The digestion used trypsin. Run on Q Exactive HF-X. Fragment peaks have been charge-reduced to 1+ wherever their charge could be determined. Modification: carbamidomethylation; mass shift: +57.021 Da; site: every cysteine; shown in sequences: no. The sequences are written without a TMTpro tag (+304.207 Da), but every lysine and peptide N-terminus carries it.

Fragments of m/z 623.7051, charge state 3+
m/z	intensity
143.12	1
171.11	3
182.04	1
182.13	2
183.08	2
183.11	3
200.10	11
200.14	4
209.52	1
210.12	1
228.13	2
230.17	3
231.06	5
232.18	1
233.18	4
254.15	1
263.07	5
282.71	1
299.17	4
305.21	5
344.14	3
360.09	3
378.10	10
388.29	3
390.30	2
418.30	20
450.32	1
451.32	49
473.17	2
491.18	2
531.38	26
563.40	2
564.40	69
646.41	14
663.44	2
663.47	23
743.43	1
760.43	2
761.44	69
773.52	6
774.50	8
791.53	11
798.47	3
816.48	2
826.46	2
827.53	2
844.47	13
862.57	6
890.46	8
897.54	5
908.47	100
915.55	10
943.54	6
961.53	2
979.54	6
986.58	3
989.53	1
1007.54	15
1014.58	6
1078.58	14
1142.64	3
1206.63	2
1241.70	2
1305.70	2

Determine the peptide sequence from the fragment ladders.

Precursor: m/z 623.7051; charge: 3+; neutral mass: 1868.093 Da.

The y series goes from the C-terminus, and its starting value is water plus a proton (19.018):
y1 451.32: +432.30 = K(+304.21)
y2 564.40: +113.08 = L/I
y3 663.47: +99.07 = V
y4 791.53: +128.06 = Q
y5 862.57: +71.04 = A
The last y ion falls 1006.53 short of MH+, which corresponds to a gap, not read here

The b ions, taken from the N-terminus, build up from a proton (1.007):
b1 418.30: +417.29 = L/I with the terminal +304.21
b2 531.38: +113.08 = L/I
b3 646.41: +115.03 = D
b4 761.44: +115.03 = D
b5 908.47: +147.03 = M(+15.99)
b6 1007.54: +99.07 = V
b7 1078.58: +71.04 = A
b8 1206.63: +128.05 = Q
b9 1305.70: +99.07 = V
Taking water and the last b ion from MH+ leaves 545.39 = possibly K(+304.21) + L/I (order not shown)

Answer: the peptide is LIDDM(ox)VAQVLK, with calculated mass 1868.094 Da. The mass differences alone cannot distinguish L from I.

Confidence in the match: near certain
Peak identities:
m/z 143.12: internal VA-CO
m/z 171.11: internal VA
m/z 200.10: internal AQ
m/z 200.14: internal QV-CO
m/z 228.13: internal QV
m/z 231.06: internal DD
m/z 263.07: internal DM(ox)
m/z 282.71: y2(2+)
m/z 299.17: internal VAQ
m/z 305.21: tag ion
m/z 344.14: internal IDD
m/z 378.10: internal DDM(ox)
m/z 390.30: a1
m/z 418.30: b1
m/z 451.32: y1
m/z 491.18: internal IDDM(ox)
m/z 531.38: b2
m/z 564.40: y2
m/z 646.41: b3
m/z 663.47: y3
m/z 743.43: b4-H2O
m/z 761.44: b4
m/z 773.52: y4-H2O
m/z 774.50: y4-NH3
m/z 791.53: y4
m/z 844.47: b5-CH4SO
m/z 862.57: y5
m/z 890.46: b5-H2O
m/z 908.47: b5
m/z 943.54: b6-CH4SO
m/z 979.54: a6
m/z 989.53: b6-H2O
m/z 1007.54: b6
m/z 1014.58: b7-CH4SO
m/z 1078.58: b7
m/z 1142.64: b8-CH4SO
m/z 1206.63: b8
m/z 1241.70: b9-CH4SO
m/z 1305.70: b9